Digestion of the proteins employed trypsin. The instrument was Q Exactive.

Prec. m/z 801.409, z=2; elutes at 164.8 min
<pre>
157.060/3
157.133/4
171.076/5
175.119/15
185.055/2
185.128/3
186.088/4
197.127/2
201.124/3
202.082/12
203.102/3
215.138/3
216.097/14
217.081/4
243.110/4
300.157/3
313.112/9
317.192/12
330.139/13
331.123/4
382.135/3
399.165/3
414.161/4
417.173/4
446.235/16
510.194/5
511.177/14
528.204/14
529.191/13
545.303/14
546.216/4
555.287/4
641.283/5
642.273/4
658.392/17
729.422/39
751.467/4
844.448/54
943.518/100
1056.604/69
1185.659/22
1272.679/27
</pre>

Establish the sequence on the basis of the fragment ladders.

For precursor m/z 801.409 and charge 2+: neutral mass 1600.803 Da.

y series read C-terminus first; origin at water plus a proton (19.018):
y1 175.119: +156.101 = R
y3 317.192: +142.073 = tentatively A + A
y4 446.235: +129.043 = E
y5 545.303: +99.068 = V
y6 658.392: +113.089 = L/I
y7 729.422: +71.030 = A
y8 844.448: +115.026 = D
y9 943.518: +99.070 = V
y10 1056.604: +113.086 = L/I
y11 1185.659: +129.055 = E
y12 1272.679: +87.020 = S
Spacing between the final y ion and MH+: 329.13 = a gap, left open

b ions read from the N-terminal end; the starting point is a proton (1.007):
b 216.097: +215.090 = a gap consistent with N + T, or Q + S
b 330.139: +114.042 = N
b 417.173: +87.034 = S
b 546.216: +129.043 = E

Sequence with mass gaps: (215.090 Da)NSELVDALVE(142.073 Da)R. Each L may be isoleucine.

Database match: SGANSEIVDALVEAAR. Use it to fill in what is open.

Gap 215.090 -> SGA (215.091)
Gap 142.073 -> AA (142.074)
Peptide mass: 1600.806 Da (calculated).

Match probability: 99%
Assigned peaks: {"y1": 175.12, "y3": 317.19, "y4": 446.24, "y5": 545.30, "y6": 658.39, "y7": 729.42, "y8": 844.45, "y9": 943.52, "y10": 1056.60, "y11": 1185.66, "y12": 1272.68, "b3": 216.10, "b4": 330.14, "b5": 417.17, "b6": 546.22, "b4-NH3": 313.11, "b5-H2O": 399.17, "b6-H2O": 528.20, "b6-NH3": 529.19, "b7-H2O": 641.28, "b7-NH3": 642.27, "int AL-CO": 157.13, "int AL": 185.13, "int AN": 186.09, "int NS": 202.08, "int SE": 217.08, "int GAN": 243.11, "int DAL": 300.16, "int NSE": 331.12}